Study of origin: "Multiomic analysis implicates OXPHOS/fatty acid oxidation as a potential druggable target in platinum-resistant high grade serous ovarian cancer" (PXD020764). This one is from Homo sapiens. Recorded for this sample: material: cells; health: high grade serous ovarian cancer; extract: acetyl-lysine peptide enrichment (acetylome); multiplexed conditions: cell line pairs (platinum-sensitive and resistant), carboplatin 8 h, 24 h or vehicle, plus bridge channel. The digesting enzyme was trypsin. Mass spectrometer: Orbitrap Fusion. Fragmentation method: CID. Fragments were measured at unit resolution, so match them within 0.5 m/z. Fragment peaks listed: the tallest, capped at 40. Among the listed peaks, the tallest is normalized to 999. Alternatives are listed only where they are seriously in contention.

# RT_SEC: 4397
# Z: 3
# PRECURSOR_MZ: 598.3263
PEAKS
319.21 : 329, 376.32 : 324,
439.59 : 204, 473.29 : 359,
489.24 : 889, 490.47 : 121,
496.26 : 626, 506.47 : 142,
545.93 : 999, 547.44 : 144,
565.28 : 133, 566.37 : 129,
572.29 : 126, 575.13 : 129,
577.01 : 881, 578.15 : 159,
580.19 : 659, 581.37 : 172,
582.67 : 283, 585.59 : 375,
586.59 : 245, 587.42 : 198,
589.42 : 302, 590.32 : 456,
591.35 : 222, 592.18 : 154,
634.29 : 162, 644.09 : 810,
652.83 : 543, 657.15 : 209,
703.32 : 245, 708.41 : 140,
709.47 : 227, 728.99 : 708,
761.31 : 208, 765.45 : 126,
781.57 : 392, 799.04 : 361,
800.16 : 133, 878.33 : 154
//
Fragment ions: 319.21 y3; 489.24 y4; 590.32 y5; 703.32 y6; 765.45 b5; 878.33 b6; 496.26 b7^2+; 545.93 b8^2+; 652.83 b10^2+; 781.57 b12^2+; 572.29 y5-H2O; 644.09 b10-H2O^2+; 591.35 y5 13C
Putative peptide: [TMT6plex]-C[Carbamidomethyl]C[Carbamidomethyl]SGAIIVLTK[Acetyl]SGR
Match confidence: 99%
Monoisotopic mass: 1791.9538 Da
Mass error: +1.8 ppm
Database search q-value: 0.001
Protein match: Pyruvate kinase PKM (PKM, P14618)
Position in protein: 423-436
Species: Homo sapiens
Observed mass: 1791.957 Da